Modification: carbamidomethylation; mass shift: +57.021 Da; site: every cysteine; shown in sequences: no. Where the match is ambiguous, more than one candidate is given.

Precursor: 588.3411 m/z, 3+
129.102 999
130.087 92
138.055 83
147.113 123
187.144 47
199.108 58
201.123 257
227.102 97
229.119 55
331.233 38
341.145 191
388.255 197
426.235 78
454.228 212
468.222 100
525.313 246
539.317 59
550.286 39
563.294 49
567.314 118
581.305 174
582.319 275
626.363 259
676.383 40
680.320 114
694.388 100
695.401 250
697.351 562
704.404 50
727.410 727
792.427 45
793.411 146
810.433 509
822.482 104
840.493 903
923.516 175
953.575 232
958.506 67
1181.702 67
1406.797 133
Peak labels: 129.10 [y1-H2O], 840.49 [y8], 727.41 [y7], 697.35 [b6], 810.43 [b7], 626.36 [y6], 201.12 [a2], 525.31 [y5], 953.58 [y9], 454.23 [int PENL], 388.26 [y4], 341.15 [int PEN], 923.52 [b8], 793.41 [b7-NH3], 1406.80 [y13], 147.11 [y1], 567.31 [int PENLL], 680.32 [b6-NH3], 822.48 [y8-H2O], 227.10 [int PE], 130.09 [y1-NH3], 199.11 [int PE-CO], 229.12 [b2], 792.43 [b7-H2O], 331.23 [y3]
Peptide call: DLKPENLLLTTHGALK
Conf.: near certain, 99%
Mass error: +1.5 ppm
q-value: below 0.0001
Protein match: non-specific serine/threonine protein kinase (SMACR_05353, A0A8S8ZZ01)
Location: 342-357
Observed mass: 1762.001 Da
Stretches of unproven order: D1-L2, P4-N6, A14-L15

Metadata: The sample analysed here came from Sordaria macrospora. Sample conditions: strain: R19027 (wild type); genotype: wild type; genome: PRJNA391581; material: mycelium; time: 7 days; medium: BMM liquid medium; method: trypsin digestion, pH 8. The proteins underwent trypsin digestion.